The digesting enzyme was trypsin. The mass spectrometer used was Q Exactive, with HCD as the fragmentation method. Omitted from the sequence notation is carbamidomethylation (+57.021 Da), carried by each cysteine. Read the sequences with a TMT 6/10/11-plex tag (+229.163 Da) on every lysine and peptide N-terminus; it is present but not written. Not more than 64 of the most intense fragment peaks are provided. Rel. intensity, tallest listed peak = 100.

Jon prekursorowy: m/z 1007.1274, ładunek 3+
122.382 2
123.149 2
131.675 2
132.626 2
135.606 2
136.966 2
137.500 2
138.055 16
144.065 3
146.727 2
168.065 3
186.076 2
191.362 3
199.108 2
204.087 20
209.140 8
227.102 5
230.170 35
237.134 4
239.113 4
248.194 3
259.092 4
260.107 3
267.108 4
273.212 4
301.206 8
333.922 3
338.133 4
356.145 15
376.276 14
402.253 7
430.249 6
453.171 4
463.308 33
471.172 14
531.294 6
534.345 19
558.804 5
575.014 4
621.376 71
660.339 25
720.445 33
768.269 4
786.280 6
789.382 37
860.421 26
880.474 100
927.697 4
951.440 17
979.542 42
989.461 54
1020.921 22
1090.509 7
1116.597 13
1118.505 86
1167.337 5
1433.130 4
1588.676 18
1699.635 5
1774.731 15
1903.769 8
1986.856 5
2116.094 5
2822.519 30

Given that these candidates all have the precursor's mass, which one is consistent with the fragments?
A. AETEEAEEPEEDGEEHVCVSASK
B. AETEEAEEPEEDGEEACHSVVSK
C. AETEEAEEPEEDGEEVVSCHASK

Which one? A, AETEEAEEPEEDGEEHVCVSASK. Number of matched b and y ions: 22 for A, 16 for B and 17 for C.

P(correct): 0.99
Explained peaks:
199.108,int(EP-CO)
209.140,int(HV-CO)
227.102,int(EP)
230.170,tag ion
237.134,int(HV)
239.113,int(EH-CO)
259.092,int(EE)
260.107,int(VC)
267.108,int(EH)
273.212,a1
301.206,b1
338.133,int(EEP-H2O)
356.145,int(EEP)
376.276,y1
402.253,a2
430.249,b2
453.171,int(GEEH)
463.308,y2
471.172,int(PEED)
531.294,b3
534.345,y3
558.804,y8^2
621.376,y4
660.339,b4
720.445,y5
789.382,b5
860.421,b6
880.474,y6
951.440,y15^2
979.542,y7
989.461,b7
1020.921,b16^2
1090.509,a8
1116.597,y8
1118.505,b8
1588.676,b12
1774.731,b14
1903.769,b15